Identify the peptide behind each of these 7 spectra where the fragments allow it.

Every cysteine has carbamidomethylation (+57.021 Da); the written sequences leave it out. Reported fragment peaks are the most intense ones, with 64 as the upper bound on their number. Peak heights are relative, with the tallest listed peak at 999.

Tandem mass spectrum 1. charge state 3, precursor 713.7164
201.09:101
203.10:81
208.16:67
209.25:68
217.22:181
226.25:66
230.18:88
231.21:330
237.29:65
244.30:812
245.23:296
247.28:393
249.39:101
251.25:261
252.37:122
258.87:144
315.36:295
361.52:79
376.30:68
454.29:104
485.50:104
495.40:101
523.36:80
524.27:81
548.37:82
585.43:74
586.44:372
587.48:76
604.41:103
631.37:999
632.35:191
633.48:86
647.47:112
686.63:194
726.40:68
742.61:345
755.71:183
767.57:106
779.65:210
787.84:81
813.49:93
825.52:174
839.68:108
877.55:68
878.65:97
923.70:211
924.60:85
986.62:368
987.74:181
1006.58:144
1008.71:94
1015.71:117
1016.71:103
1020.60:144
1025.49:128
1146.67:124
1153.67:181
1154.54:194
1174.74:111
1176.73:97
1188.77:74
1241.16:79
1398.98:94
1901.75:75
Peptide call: VMPFGVFVEFPFGVTGLAPK [99%]
Theoretical neutral mass: 2138.1275 Da | Cleavages seen: 10 of 19 | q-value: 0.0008
Ion assignments:
- 244.30: y2
- 315.36: y3
- 586.44: y6
- 742.61: y8
- 986.62: y10
- 1020.60: y19^2
- 231.21: b2
- 631.37: b6
- 877.55: b8
- 1006.58: b9
- 1153.67: b10
- 226.25: y2-H2O
- 203.10: a2
- 485.50: y5 or y10-NH3^2
- 587.48: y6 isotope
- 632.35: b6 isotope
- 987.74: y10 isotope

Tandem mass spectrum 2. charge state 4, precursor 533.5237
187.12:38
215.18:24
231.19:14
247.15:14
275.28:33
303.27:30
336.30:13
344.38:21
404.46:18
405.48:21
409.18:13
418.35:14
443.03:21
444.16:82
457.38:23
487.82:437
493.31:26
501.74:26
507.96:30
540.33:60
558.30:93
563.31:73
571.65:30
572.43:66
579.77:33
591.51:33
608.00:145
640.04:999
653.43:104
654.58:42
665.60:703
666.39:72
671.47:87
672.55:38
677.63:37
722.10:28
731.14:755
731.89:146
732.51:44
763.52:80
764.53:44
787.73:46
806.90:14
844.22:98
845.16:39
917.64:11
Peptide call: TLTELIMDAEEHVKNPYK [99%]
Theoretical neutral mass: 2130.0667 Da | Cleavages seen: 8 of 17 | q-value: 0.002
Ion assignments:
- 507.96: y8^2
- 572.43: y9^2
- 608.00: y10^2
- 665.60: y11^2
- 444.16: y11^3
- 731.14: y12^2
- 487.82: y12^3
- 787.73: y13^2
- 844.22: y14^2
- 640.04: y16^3
- 215.18: b2
- 558.30: b5
- 671.47: b6
- 540.33: b5-H2O
- 653.43: b6-H2O
- 187.12: a2
- 654.58: b6-H2O isotope
- 672.55: b6 isotope

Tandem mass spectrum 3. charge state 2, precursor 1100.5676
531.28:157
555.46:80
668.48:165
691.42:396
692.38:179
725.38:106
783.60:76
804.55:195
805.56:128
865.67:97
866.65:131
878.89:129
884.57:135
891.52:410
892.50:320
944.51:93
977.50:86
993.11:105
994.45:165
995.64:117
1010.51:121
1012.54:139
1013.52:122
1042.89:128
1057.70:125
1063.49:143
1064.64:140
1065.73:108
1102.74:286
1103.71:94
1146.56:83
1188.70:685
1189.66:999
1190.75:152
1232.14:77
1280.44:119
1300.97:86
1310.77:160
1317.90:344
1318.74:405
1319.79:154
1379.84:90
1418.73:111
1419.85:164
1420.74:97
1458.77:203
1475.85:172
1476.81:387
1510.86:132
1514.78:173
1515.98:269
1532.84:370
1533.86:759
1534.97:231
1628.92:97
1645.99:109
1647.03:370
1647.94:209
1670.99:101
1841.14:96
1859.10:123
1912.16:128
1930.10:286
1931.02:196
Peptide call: VVDLQLGGTESPLSLCSTAPR [99%]
Theoretical neutral mass: 2199.1205 Da | Cleavages seen: 10 of 20 | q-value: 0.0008
Ion assignments:
- 531.28: y5
- 691.42: y6
- 804.55: y7
- 891.52: y8
- 1188.70: y11
- 1317.90: y12
- 1418.73: y13
- 1475.85: y14
- 1532.84: y15
- 1645.99: y16
- 555.46: b5
- 668.48: b6
- 725.38: b7
- 1012.54: b10
- 1458.77: y14-NH3
- 1514.78: y15-H2O
- 1628.92: y16-NH3
- 865.67: b9-H2O
- 866.65: b9-NH3
- 1379.84: b14-NH3
- 692.38: y6 isotope
- 805.56: y7 isotope

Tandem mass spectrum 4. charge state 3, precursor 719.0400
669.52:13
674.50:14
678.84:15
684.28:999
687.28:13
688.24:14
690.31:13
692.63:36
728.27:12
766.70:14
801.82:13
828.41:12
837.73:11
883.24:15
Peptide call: VLDM(+15.99)AELIQSHVEELREK [40%]
Ion assignments:
- 684.28: y11^2

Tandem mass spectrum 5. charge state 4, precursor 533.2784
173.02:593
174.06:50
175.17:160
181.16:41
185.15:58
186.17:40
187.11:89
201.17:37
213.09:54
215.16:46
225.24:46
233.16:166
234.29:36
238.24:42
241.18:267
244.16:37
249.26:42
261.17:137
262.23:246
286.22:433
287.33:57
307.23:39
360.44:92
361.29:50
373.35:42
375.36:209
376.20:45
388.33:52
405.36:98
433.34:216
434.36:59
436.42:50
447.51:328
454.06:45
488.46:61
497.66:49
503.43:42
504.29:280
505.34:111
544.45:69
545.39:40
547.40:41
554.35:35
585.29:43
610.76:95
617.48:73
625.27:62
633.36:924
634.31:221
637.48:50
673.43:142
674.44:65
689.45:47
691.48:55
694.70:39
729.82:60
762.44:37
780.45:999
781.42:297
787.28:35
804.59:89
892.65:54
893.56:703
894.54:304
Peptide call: LPIQPGSAETATASDGISSVTK [90%]
Theoretical neutral mass: 2129.0852 Da | Cleavages seen: 2 of 21 | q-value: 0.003
Ion assignments:
- 261.17: y5^2
- 691.48: y7
- 503.43: y5-H2O
- 504.29: y5-NH3
- 673.43: y7-H2O
- 447.51: y9^2 or b9^2
- 893.56: y9 or b9
- 505.34: y5-NH3 isotope

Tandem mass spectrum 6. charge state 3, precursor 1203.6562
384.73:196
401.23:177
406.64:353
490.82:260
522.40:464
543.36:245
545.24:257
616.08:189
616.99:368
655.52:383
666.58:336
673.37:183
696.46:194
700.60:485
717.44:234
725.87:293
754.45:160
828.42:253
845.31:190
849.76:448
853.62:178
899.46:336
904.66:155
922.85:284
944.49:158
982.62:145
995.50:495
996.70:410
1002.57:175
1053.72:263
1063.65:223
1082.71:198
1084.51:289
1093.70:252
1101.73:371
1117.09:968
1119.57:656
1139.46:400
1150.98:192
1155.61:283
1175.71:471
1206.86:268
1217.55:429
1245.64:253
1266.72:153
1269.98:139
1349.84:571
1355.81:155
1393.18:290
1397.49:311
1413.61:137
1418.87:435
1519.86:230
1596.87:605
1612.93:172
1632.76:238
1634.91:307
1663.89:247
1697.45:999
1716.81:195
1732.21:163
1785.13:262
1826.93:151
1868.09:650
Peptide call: none found

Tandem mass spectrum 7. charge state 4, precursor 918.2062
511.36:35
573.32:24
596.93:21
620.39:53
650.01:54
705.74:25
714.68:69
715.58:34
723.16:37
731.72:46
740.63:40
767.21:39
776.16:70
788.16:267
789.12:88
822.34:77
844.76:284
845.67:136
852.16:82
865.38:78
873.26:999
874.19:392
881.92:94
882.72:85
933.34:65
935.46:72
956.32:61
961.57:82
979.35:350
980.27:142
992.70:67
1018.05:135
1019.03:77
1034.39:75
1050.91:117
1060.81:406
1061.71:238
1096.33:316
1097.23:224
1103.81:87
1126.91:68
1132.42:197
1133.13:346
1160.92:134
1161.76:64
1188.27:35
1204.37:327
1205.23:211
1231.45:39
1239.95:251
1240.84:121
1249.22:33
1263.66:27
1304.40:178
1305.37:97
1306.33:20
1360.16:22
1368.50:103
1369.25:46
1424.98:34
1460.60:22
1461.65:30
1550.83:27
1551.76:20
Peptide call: FQSSAVMALQEASEAYLVGLFEDTNLCAIHAKR [99%]
Theoretical neutral mass: 3668.7967 Da | Cleavages seen: 17 of 32 | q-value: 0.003
Ion assignments:
- 511.36: y4
- 650.01: y11^2
- 788.16: y13^2
- 844.76: y14^2
- 873.26: y15^2
- 979.35: y17^2
- 1060.81: y18^2
- 1096.33: y19^2
- 1160.92: y20^2
- 1204.37: y21^2
- 1239.95: y22^2
- 1304.40: y23^2
- 1368.50: y24^2
- 1424.98: y25^2
- 1050.91: y28^3
- 1132.42: y31^3
- 620.39: b6
- 822.34: b8
- 935.46: b9
- 1263.66: b12
- 1550.83: b15
- 1461.65: b14-H2O
- 1551.76: b15 isotope

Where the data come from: Organism: Gallus gallus. The protease here was trypsin. Mass spectrometer used: LTQ Orbitrap Velos. Expect fragment mass errors of up to 0.5 m/z.